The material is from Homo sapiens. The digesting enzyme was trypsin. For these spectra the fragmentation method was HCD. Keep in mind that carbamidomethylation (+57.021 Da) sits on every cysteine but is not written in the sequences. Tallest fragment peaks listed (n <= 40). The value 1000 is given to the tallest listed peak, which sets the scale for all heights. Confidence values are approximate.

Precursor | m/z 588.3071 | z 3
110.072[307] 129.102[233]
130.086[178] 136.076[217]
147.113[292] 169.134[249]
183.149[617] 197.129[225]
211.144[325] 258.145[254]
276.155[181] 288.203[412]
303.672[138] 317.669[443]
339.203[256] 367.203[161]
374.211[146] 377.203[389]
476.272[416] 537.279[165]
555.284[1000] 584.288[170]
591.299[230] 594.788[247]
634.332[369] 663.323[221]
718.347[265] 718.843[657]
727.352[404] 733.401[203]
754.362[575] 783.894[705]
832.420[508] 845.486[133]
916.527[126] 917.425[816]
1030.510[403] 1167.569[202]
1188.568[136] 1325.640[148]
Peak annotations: 147.113 [y1 +K] | 276.155 [y2 +E] | 377.203 [y3 +T] | 476.272 [y4 +V] | 591.299 [y5 +N[Deamidated]] | 754.362 [y6 +Y] | 917.425 [y7 +Y] | 1030.510 [y8 +L] | 1167.569 [y9 +H] | 584.288 [y9^2] | 1325.640 [y11 +SA] | 663.323 [y11^2] | 727.352 [y12^2 +Q] | 783.894 [y13^2 +L] | 832.420 [y14^2 +P] | 555.284 [y14^3] | 197.129 [b2 +VP] | 733.401 [b7] | 367.203 [b7^2] | 129.102 [y1-18] | 130.086 [y1-17] | 258.145 [y2-18] | 718.347 [y12-18^2] | 718.843 [y12-17^2] | 169.134 [a2] | 183.149 [PL-28 internal] | 211.144 [PL internal] | 339.203 [PLQ internal] | 634.332 [PLQSAH internal] | 110.072 [immonium H] | 136.076 [immonium Y]
Interpretation: VPLQSAHLYYN[Deamidated]VTEK (near certain)
PTMs: deamidation on N11
Calculated monoisotopic mass: 1761.8938 Da
Precursor error: +3.2 ppm
Bonds covered: 13 of 14
Protein: Prolyl 3-hydroxylase 1 (P3H1, Q32P28)
Organism: Homo sapiens
Stretches of unproven order: S5-A6